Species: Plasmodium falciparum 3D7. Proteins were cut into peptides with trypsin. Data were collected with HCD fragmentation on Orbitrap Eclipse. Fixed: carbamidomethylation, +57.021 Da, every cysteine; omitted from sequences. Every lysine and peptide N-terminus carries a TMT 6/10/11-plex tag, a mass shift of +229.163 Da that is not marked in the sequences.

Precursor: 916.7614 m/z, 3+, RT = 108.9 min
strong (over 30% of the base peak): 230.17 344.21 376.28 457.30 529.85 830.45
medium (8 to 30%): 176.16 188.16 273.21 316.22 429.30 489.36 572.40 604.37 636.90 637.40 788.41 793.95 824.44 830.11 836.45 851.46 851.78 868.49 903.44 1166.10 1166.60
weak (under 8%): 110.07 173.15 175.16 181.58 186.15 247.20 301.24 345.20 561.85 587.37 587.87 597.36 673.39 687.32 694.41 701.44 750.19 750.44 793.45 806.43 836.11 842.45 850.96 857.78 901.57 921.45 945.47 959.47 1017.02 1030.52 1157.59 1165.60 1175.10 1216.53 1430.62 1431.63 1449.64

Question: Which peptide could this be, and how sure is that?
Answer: NIFS[+79.9663]DDES[+79.9663]DVDKEM[+15.9949]IK [near certain, 99%]

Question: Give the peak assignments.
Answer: 230.17 -> intact tag, 316.22 -> a1, 344.21 -> b1, 376.28 -> y1, 429.30 -> a2, 457.30 -> b2, 489.36 -> y2, 529.85 -> y5-CH4SO²⁺, 561.85 -> y5²⁺, 572.40 -> y3-CH4SO, 604.37 -> b3, 673.39 -> b4-H3PO4, 701.44 -> y4-CH4SO, 788.41 -> b5-H3PO4, 903.44 -> b6-H3PO4

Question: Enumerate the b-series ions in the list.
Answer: b1, b2 and b3.

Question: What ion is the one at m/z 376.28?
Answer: The ion y1 gives the peak at m/z 376.28; it corresponds to the last residue (K), charge 1+.

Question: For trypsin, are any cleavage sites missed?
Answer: 1 left uncut: after K12.

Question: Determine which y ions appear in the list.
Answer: y1, y2 and y5.